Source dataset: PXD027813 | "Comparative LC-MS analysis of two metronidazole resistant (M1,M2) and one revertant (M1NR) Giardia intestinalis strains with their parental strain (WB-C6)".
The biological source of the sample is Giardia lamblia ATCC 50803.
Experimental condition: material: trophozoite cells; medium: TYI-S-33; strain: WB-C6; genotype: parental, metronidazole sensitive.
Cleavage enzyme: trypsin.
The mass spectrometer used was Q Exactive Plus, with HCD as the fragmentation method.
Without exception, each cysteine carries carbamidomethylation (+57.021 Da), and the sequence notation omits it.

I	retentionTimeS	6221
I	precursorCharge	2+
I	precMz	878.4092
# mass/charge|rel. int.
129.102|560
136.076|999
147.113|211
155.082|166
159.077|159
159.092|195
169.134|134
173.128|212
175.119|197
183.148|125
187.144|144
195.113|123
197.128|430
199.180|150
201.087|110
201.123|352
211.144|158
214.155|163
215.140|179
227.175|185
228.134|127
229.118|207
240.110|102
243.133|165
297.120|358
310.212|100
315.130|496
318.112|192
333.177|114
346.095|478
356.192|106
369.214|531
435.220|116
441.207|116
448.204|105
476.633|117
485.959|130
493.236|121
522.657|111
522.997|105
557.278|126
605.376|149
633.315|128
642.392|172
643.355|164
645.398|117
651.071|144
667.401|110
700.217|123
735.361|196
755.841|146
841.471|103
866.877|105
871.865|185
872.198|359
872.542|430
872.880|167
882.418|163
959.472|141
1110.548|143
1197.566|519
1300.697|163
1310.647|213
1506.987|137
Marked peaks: 147.113 y1; 333.177 y3; 448.204 y4; 882.418 y8; 1197.566 y11; 1310.647 y12; 201.087 b2; 315.130 b3; 129.102 y1-H2O; 297.120 b3-H2O
Peptide call: EANMLSDLFTSVDADK - 99%
Formula: C74H118N18O29S | Theoretical neutral mass: 1754.8033 Da | Mass error: +0.3 ppm | Backbone bonds with an ion: 8 of 15 | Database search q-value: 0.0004 | From protein: Uncharacterized protein (GL50803_0017123, D3KG55) | Residues: 1443-1458 | Taxon: Giardia intestinalis | Precursor neutral mass: 1754.804 Da | Order not shown by the fragments: E1-A2, S6-L8, F9-V12, A14-D15